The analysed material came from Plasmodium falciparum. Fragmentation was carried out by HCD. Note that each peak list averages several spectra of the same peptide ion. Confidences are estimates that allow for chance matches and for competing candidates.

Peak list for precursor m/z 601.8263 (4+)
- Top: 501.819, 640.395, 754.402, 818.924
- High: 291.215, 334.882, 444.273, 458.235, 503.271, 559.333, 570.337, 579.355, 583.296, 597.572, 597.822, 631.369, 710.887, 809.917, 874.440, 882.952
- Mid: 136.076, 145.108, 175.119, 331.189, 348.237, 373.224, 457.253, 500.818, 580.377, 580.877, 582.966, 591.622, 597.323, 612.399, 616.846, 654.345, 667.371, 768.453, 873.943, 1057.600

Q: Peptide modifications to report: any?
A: Yes. The peptide carries the following: an iTRAQ 4-plex tag on the N-terminus, an iTRAQ 4-plex tag on K12 and an iTRAQ 4-plex tag on K13.

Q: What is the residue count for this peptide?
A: The peptide has 17 residues.

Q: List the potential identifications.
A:
- [iTRAQ4plex]-WLPVQESSTDDK[iTRAQ4plex]K[iTRAQ4plex]PGER [0.99]

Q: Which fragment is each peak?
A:
* 145.108 = cleaved tag
* 175.119 = y1
* 331.189 = b1
* 334.882 = y6+++
* 373.224 = y7+++
* 444.273 = b2
* 458.235 = y4
* 501.819 = y6++
* 503.271 = y11+++
* 559.333 = y7++
* 597.323 = prec-H2O++++
* 597.572 = prec-NH3++++
* 597.822 = prec-NH3++++ 13C
* 612.399 = a4
* 616.846 = y8++
* 640.395 = b4
* 654.345 = y15+++
* 667.371 = y9++
* 710.887 = y10++
* 754.402 = y11++
* 768.453 = b5
* 809.917 = y12-H2O++
* 818.924 = y12++
* 873.943 = y13-H2O++
* 874.440 = y13-NH3++
* 882.952 = y13++

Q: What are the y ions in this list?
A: y1, y4, y6, y7, y8, y9, y10, y11, y12, y13 and y15.

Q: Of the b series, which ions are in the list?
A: b1, b2, b4 and b5.

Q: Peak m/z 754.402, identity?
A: The annotation at m/z 754.402 is y11++, which stands for the last 11 residues (SSTDDKKPGER), charge 2+.